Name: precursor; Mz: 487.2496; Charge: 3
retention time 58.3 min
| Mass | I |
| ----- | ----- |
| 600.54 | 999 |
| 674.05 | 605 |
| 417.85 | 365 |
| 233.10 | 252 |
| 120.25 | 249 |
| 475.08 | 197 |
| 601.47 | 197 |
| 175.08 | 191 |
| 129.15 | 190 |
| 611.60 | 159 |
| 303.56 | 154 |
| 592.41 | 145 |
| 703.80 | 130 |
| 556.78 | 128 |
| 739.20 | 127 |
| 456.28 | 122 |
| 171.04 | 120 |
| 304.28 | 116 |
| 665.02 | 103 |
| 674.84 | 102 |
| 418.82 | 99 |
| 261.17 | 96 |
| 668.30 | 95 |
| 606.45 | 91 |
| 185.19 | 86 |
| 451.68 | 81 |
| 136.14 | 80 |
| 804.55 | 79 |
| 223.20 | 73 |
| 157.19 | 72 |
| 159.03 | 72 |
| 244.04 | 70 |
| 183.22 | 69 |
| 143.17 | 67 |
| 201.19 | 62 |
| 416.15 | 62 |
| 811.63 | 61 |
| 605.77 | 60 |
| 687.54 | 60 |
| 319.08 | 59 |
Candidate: IFSYDIDFQRR
Conf.: very strong
Mods: none; Error: +1.0 ppm; Share of listed intensity explained: 58%; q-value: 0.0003; Precursor neutral mass: 1458.727 Da; Order not shown by the fragments: F8-R10
Fragment ions: [(120.25, "immonium F"), (136.14, "immonium Y"), (157.19, "y1-H2O"), (175.08, "y1"), (233.10, "a2"), (261.17, "b2"), (417.85, "y6++"), (475.08, "y7++"), (556.78, "y8++"), (600.54, "y9++"), (606.45, "y4"), (665.02, "y10-H2O++"), (674.05, "y10++"), (739.20, "b6")]

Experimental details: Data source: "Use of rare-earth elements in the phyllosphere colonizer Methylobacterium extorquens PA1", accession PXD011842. The sample is from Methylorubrum extorquens PA1. Digestion protease: trypsin. Peptides were fragmented with HCD and the spectra were recorded on Orbitrap Fusion. Expect fragment mass errors of up to 0.5 m/z.